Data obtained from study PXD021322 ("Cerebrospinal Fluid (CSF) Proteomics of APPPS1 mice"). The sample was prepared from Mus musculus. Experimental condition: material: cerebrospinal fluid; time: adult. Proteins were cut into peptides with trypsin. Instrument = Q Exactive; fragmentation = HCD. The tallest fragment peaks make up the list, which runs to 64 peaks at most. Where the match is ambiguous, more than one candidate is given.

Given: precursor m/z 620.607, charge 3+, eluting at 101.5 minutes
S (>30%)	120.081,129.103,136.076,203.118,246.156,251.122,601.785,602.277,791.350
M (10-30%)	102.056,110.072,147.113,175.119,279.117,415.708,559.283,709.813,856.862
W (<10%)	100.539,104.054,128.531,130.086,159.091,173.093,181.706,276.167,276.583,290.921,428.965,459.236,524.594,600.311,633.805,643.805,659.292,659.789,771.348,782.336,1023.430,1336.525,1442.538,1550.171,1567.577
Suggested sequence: FMYTDWADRDSPEAR - 0.99
Modifications: none
Formula: C81H114N22O27S
Calculated monoisotopic mass: 1858.7944 Da
Matched intensity: 64%
Interpreted peaks: 102.056 = Imm-E; 104.054 = Imm-M; 120.081 = Imm-F; 136.076 = Imm-Y; 159.091 = Imm-W; 175.119 = y1; 246.156 = y2; 251.122 = a2; 279.117 = b2; 415.708 = y7^2+; 559.283 = y5; 601.785 = y10^2+; 659.292 = y11^2+; 659.789 = y11^2+ 13C; 709.813 = y12^2+; 782.336 = y13-H2O^2+; 791.350 = y13^2+; 856.862 = y14^2+